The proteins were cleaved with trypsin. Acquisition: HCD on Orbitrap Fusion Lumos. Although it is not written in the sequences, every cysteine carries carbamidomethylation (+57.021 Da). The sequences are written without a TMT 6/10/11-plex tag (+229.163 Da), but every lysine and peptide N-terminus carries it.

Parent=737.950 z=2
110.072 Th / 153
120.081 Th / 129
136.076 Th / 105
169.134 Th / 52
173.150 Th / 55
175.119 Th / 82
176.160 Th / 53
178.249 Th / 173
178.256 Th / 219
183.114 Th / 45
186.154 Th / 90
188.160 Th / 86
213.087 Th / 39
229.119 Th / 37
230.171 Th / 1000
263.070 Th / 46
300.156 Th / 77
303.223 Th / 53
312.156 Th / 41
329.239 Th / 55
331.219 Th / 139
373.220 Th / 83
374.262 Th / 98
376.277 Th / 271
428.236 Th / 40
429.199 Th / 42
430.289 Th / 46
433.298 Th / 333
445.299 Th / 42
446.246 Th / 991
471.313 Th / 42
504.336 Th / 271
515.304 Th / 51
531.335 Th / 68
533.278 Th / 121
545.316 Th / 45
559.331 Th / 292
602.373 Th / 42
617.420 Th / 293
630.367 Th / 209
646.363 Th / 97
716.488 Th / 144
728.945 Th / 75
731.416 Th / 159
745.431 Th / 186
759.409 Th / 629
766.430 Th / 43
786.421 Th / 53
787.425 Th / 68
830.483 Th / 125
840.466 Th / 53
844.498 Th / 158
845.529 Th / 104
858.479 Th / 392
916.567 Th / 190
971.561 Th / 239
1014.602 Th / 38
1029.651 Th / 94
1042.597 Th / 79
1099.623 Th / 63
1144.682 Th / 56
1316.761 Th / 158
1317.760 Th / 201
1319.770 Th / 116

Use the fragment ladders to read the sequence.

Precursor: m/z 737.950; charge: 2+; neutral mass: 1473.885 Da.

y ladder, read from the C-terminal end, beginning with water plus a proton (19.018):
y1 376.277: +357.259 = K(+229.16)
y2 433.298: +57.021 = G
y3 504.336: +71.038 = A
y4 617.420: +113.084 = L/I
y5 716.488: +99.068 = V
y6 845.529: +129.041 = E
y7 916.567: +71.038 = A
y8 1029.651: +113.084 = L/I
y9 1144.682: +115.031 = D
Taking the last y ion from MH+ leaves 330.21 = T with the terminal +229.16

b ladder (N-terminus first), start = proton (1.007):
b1 331.219: +330.212 = T with the terminal +229.16
b2 446.246: +115.027 = D
b3 559.331: +113.085 = L/I
b4 630.367: +71.036 = A
b5 759.409: +129.042 = E
b6 858.479: +99.070 = V
b7 971.561: +113.082 = L/I
b8 1042.597: +71.036 = A
b9 1099.623: +57.026 = G
Subtract the last b ion from the whole peptide (MH+, less water): 357.26 = K(+229.16)

Peptide: TDIAEVLAGK | calculated mass: 1473.881 Da. Telling L from I takes more than these masses.

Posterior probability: 99%
Peak annotations: 229.119 internal DI, 230.171 tag ion, 300.156 internal DIA, 303.223 a1, 331.219 b1, 376.277 y1, 428.236 b2-H2O, 429.199 internal DIAE, 433.298 y2, 446.246 b2, 504.336 y3, 531.335 a3, 559.331 b3, 602.373 a4, 617.420 y4, 630.367 b4, 716.488 y5, 728.945 prec-H2O^2, 731.416 a5, 759.409 b5, 830.483 a6, 840.466 b6-H2O, 845.529 y6, 858.479 b6, 916.567 y7, 971.561 b7, 1014.602 a8, 1029.651 y8, 1042.597 b8, 1099.623 b9, 1144.682 y9